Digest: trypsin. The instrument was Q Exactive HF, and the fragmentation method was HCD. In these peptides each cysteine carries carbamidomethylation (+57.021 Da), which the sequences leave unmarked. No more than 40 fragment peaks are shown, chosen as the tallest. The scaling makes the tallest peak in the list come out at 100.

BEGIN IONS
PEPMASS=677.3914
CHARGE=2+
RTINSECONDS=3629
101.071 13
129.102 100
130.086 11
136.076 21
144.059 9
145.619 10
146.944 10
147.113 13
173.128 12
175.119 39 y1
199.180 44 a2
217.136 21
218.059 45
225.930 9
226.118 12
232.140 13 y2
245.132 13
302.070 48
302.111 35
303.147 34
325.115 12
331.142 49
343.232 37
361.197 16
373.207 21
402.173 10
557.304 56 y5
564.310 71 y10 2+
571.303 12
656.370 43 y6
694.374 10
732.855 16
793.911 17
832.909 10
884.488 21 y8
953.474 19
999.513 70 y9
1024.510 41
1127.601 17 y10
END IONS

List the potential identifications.
IIKDLDVPVEGR (99%)

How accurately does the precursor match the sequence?
Error in ppm: +1.4 (calculated m/z 677.3905).